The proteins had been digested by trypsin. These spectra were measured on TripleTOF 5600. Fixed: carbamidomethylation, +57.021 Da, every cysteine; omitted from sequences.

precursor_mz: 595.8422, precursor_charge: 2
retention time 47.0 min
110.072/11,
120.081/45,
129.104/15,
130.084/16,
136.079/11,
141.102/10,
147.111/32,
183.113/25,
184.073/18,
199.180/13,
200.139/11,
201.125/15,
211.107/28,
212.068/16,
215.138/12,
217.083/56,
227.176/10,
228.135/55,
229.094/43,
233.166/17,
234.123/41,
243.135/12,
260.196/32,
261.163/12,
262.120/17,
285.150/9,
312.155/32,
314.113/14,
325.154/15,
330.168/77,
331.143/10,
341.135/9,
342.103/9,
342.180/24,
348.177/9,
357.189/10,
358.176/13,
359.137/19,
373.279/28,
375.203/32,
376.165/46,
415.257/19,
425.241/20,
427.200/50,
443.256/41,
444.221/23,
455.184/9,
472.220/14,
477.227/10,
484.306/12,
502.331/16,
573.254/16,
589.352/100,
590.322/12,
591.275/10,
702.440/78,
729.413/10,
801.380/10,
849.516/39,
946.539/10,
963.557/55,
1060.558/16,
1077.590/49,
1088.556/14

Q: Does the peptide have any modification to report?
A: No modification to report.

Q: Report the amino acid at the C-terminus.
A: That is lysine (K).

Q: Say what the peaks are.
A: y1 = 147.111, y2 = 260.196, y3 = 373.279, y4 = 502.331, y5 = 589.352, y6 = 702.440, y7 = 849.516, y8 = 963.557, y9 = 1077.590, b2 = 228.135, b3 = 342.180, y1-NH3 = 130.084, y4-H2O = 484.306, y8-NH3 = 946.539, y9-NH3 = 1060.558, b2-NH3 = 211.107, b3-NH3 = 325.154, b4-NH3 = 472.220, b7-NH3 = 801.380, a2 = 200.139, int LS-H2O = 183.113, int LI-CO = 199.180, int LS = 201.125, int EL-CO = 215.138, int SE = 217.083, int LI = 227.176, int NN = 229.094, int NF-CO = 234.123, int EL = 243.135, int NF = 262.120, int LSE-H2O = 312.155, int LSE = 330.168, int NFL = 375.203, int NNF = 376.165, immonium F = 120.081

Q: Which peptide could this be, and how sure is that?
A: INNFLSELIK
Probability: 99%

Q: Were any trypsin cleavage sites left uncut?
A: Count: 0.

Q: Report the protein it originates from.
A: Cilia and flagella associated protein 210 (CFAP210, G1T2E7), residues 329 to 338.